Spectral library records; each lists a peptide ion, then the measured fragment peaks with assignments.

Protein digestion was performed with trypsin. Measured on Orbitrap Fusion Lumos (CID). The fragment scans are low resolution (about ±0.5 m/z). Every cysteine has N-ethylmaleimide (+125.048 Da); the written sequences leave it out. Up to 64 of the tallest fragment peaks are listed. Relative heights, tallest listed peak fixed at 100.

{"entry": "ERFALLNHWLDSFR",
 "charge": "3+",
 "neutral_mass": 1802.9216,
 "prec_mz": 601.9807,
 "peaks": [[409.1,47,"y3"],[438.6,10],[468.3,6],[468.9,6],[470.9,5],[477.1,25],[480.7,31,"y7(2+)"],[482.1,13,"b8-18(2+)"],[482.8,5],[486.3,8],[489.1,8],[491.2,49,"b8(2+)"],[502.5,5],[519.5,5],[520.7,6],[524.0,32,"y4"],[525.1,5,"y4 M+1"],[526.1,6],[537.8,13,"y8(2+)"],[544.8,6],[547.1,5],[553.1,19],[557.3,6],[558.2,5],[559.0,52,"y13(3+)"],[561.5,10],[564.2,9],[566.0,6],[566.9,5],[569.3,6],[570.3,31],[574.1,10],[575.0,9],[575.9,14],[579.8,6],[582.1,8],[584.3,100,"b9(2+)"],[586.1,7],[586.8,6],[590.2,39],[591.6,23],[592.8,23],[596.1,68,"p-18(3+)"],[617.1,7,"b5"],[637.1,77,"y5"],[638.2,7,"y5 M+1"],[640.8,20,"b10(2+)"],[689.6,21],[698.3,41,"b11(2+)"],[730.2,12,"b6"],[731.1,5,"b6 M+1"],[732.9,5],[741.9,5],[759.8,8,"y12(2+)"],[806.3,7],[823.3,84,"y6"],[826.0,6],[833.4,7],[844.1,41],[845.3,15],[960.3,9,"y7"],[964.5,5],[981.3,11,"b8"],[991.5,5]]}
How sure: very high

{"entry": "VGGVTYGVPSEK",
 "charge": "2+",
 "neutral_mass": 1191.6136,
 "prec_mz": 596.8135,
 "peaks": [[214.1,6,"b3"],[272.2,10],[285.2,17,"a4"],[313.2,15,"b4"],[386.2,4,"a5"],[396.1,15,"b5-18"],[414.2,5,"b5"],[442.0,5,"y4-18"],[448.1,5],[460.1,100,"y4"],[464.6,6],[466.1,4],[473.6,4],[478.1,4],[482.6,5],[484.1,3],[485.0,5],[487.4,4],[491.0,5],[496.5,4],[509.5,4],[529.8,3],[531.3,4],[532.1,4],[532.9,6],[536.8,3],[539.9,4],[549.2,5],[551.9,3],[559.1,20,"y5"],[559.9,3,"y5 M+1"],[561.7,5],[571.7,4],[574.7,6],[577.2,35,"b6"],[578.6,15],[580.0,7],[587.6,43,"p-18(2+)"],[616.1,54,"y6"],[622.1,3],[634.0,6,"b7"],[662.3,3],[687.4,3],[692.6,5],[697.3,3],[715.1,22,"b8-18"],[715.9,6,"b8-18 M+1"],[727.4,4],[733.2,43,"b8"],[760.5,4],[764.2,3],[769.6,4],[779.2,36,"y7"],[830.4,4,"b9"],[880.2,81,"y8"],[893.1,5],[921.3,7],[964.0,5],[965.3,7],[980.1,6],[992.3,5],[1036.5,3,"y10"],[1046.4,12,"b11"],[1093.6,3]]}
How sure: very high

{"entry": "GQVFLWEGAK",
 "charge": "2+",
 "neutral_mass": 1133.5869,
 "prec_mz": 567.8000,
 "peaks": [[169.0,8,"b2-17"],[186.1,29,"b2"],[275.1,7,"y3"],[285.1,34,"b3"],[329.1,3],[348.1,3],[360.3,3],[404.1,22,"y4 or a4"],[432.1,13,"b4"],[446.1,3],[449.0,3],[453.7,6],[466.0,4],[475.0,5],[485.5,4],[488.5,4],[506.4,5],[514.5,4],[524.1,8],[525.5,8],[528.2,9,"b5-17"],[532.2,3],[534.1,4],[536.9,4],[539.0,7],[545.2,28,"b5"],[546.1,4,"b5 M+1"],[550.0,10],[551.9,5],[555.5,4],[556.8,5],[558.6,34,"p-18(2+)"],[560.2,5],[561.4,4],[574.4,5],[588.0,4],[590.0,34,"y5"],[591.2,5,"y5 M+1"],[601.5,3],[633.1,4],[648.8,10],[659.9,4],[677.1,9],[685.7,4],[692.6,4],[703.0,28,"y6"],[708.1,3],[731.1,11,"b6"],[744.1,15],[746.5,6],[749.4,5],[766.1,5],[849.1,5],[850.2,100,"y7"],[851.4,8,"y7 M+1"],[856.0,4],[860.2,6,"b7"],[861.2,5],[874.0,4],[888.5,5],[905.2,3],[949.3,58,"y8"],[950.4,3,"y8 M+1"],[988.3,11,"b9"]]}
How sure: very high

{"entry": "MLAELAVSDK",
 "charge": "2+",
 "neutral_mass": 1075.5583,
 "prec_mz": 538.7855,
 "peaks": [[172.0,4],[203.2,3],[217.2,22],[228.3,4],[245.1,20,"b2"],[313.1,4],[314.2,4],[316.3,6],[341.2,4],[349.1,13,"y3"],[361.0,11],[362.0,5],[414.1,6],[416.4,4],[439.0,4],[442.0,7],[444.9,9,"b4"],[448.0,9,"y4"],[456.1,3],[462.9,6],[473.1,7],[482.0,7],[488.3,3],[494.8,5],[500.6,11],[504.1,3],[505.8,3],[507.7,4],[516.2,4],[519.2,18,"y5"],[521.1,6],[524.6,3],[526.4,4],[527.2,4],[529.8,28,"p-18(2+)"],[532.7,13],[558.0,7,"b5"],[586.7,15],[591.6,3],[602.9,3],[621.0,3],[628.6,5],[629.2,9,"b6"],[632.1,12,"y6"],[637.3,35],[639.0,4],[684.6,5],[693.9,33],[700.5,5],[704.1,4],[715.0,9],[716.0,30],[718.2,4],[728.3,12,"b7"],[761.2,17,"y7"],[763.3,7],[817.2,5],[832.2,100,"y8"],[833.2,4,"y8 M+1"],[874.4,3],[876.2,7],[877.7,3],[930.1,4,"b9"],[945.2,7,"y9"]]}
How sure: very high

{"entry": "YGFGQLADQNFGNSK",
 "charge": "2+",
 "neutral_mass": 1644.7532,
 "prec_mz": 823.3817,
 "peaks": [[405.1,11,"y4"],[507.8,11],[511.8,8],[518.0,7],[535.9,20],[552.2,11,"y5"],[559.0,8],[571.0,11],[575.1,8],[594.3,9],[599.1,14],[621.4,8],[638.3,8,"a6"],[649.0,26],[659.2,7],[666.1,35,"y6"],[677.4,14],[688.1,7],[692.2,13],[695.2,10],[701.1,10],[708.2,70],[709.4,10],[713.0,11],[717.3,12],[719.2,10,"b7-18"],[729.4,12],[731.4,9],[737.2,15,"b7"],[747.8,8],[752.1,13],[759.2,9],[761.6,7],[762.8,7],[764.5,7],[766.2,13],[776.4,9],[777.4,16],[778.2,10],[778.9,11],[787.1,18],[788.1,14],[793.2,9],[794.0,28],[795.2,11],[800.5,23],[802.0,10],[804.5,8],[805.2,100],[806.1,40],[814.6,15],[852.1,18],[909.3,38,"y8"],[980.3,58,"y9"],[1047.8,9],[1093.4,43,"y10"],[1094.6,14,"y10 M+1"],[1105.3,8],[1190.5,9],[1241.4,14,"b11"],[1278.7,11],[1374.6,16],[1376.7,9],[1377.6,12]]}
How sure: very high